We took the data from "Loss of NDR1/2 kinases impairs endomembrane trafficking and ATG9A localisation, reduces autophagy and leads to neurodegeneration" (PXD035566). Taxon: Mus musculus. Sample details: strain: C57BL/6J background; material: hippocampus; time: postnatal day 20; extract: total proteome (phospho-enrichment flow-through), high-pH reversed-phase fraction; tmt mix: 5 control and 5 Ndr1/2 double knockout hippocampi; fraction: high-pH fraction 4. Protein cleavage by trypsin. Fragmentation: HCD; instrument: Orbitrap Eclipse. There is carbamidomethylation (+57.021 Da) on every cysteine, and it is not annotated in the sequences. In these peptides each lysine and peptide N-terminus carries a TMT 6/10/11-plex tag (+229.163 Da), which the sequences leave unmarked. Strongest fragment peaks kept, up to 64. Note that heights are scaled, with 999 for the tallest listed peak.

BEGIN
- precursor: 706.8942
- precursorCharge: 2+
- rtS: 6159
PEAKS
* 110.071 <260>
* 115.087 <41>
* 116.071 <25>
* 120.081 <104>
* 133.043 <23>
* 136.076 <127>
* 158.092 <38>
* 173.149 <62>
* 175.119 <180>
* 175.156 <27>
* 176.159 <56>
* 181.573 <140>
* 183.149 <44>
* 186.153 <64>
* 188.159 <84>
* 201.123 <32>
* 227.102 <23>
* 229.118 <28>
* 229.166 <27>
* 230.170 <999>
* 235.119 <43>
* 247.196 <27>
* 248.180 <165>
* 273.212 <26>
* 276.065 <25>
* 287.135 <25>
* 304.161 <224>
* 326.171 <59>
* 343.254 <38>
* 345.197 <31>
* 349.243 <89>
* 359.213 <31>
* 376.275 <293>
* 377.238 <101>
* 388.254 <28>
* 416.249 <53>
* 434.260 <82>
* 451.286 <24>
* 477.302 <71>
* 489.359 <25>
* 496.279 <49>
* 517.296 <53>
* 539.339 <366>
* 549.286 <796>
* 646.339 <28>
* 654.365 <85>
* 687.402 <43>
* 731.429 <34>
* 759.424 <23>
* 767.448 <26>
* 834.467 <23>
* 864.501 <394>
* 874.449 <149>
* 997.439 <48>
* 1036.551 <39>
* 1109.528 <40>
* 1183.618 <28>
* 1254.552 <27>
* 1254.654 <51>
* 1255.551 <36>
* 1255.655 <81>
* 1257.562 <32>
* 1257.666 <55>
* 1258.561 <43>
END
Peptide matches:
* FGDPLDYK: almost certain
Chemical formula: C61[13C]8H103N11[15N]2O18
Calculated mass: 1411.7753 Da
Intensity explained: 61%
Bond coverage: 7 of 7
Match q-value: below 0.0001
Order not shown by the fragments: none
Assigned peaks: 230.17 intact tag, 549.29 b3, 864.50 y5, 539.34 y2, 376.28 y1, 874.45 b6, 136.08 Y immonium, 120.08 F immonium, 377.24 b1, 349.24 a1, 654.37 y3, 434.26 b2, 326.17 int(DPL), 416.25 b2-H2O, 1036.55 y7, 731.43 a5, 201.12 int(LD-CO), 646.34 b4, 229.12 int(LD), 767.45 y4, 759.42 b5
Likely co-fragmented peptide: WTLGFCDER (2+, m/z 706.84): 175.12 y1, 304.16 y2, 517.30 b2, 687.40 b4, 834.47 b5, 997.44 y8, 1109.53 b7